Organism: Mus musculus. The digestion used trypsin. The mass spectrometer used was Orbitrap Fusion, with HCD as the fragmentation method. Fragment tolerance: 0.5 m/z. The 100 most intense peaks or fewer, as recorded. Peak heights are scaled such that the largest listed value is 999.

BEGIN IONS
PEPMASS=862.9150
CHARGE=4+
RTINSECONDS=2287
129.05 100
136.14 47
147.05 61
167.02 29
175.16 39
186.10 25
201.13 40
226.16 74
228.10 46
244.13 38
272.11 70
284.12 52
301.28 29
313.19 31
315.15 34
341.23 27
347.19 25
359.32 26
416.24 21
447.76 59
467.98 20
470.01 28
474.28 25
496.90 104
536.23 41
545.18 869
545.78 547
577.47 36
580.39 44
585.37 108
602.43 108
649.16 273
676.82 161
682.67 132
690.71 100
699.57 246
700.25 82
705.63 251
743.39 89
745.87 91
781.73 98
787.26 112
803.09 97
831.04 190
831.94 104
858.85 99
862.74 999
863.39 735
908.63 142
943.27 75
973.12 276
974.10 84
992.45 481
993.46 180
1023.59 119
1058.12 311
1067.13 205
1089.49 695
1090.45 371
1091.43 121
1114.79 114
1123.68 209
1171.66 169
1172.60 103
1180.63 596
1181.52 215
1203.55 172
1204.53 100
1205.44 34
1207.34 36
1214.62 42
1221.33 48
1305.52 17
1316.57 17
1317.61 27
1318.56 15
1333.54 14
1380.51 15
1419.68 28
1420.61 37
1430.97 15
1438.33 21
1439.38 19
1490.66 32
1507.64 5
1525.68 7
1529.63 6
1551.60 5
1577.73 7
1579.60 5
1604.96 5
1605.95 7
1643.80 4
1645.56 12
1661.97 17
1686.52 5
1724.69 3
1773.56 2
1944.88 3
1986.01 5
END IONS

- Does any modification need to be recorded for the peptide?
  No, there is none to report.

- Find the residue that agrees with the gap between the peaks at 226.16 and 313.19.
  Here the gap is 87.03, a match for serine (S) with its residue mass of 87.03.

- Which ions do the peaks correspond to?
  y(1) (147.05), y(3) (347.19), y(10) (992.45), y(10)²⁺ (496.90), y(11) (1089.49), y(11)²⁺ (545.18), y(12) (1203.55), y(12)²⁺ (602.43), b(2) (226.16), b(3) (313.19), b(8)²⁺ (447.76), b(11)²⁺ (577.47), b(13) (1419.68), b(14) (1490.66), b(14)²⁺ (745.87), b(15)²⁺ (803.09), b(18)²⁺ (908.63), b(19) (1944.88), b(19)²⁺ (973.12), b(19)³⁺ (649.16), b(20)²⁺ (1023.59), b(20)³⁺ (682.67), b(21)²⁺ (1067.13), b(22)²⁺ (1123.68), b(23)²⁺ (1180.63), y(1)-H2O (129.05), b(21)-H2O²⁺ (1058.12), b(23)-H2O²⁺ (1171.66), y(10) M+1 (993.46), y(11) M+1 (1090.45), y(12) M+1 (1204.53)

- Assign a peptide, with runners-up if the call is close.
  - KPSPFLSHSGDHEANGPGETSLNPPGFATATAEK (confidence 99%)

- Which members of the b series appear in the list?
  b2, b3, b8, b11, b13, b14, b15, b18, b19, b20, b21, b22 and b23.

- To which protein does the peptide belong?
  Microtubule-associated protein 1A (Map1a, Q9QYR6), residues 2324 to 2357.

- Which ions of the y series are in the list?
  y1, y3, y10, y11 and y12.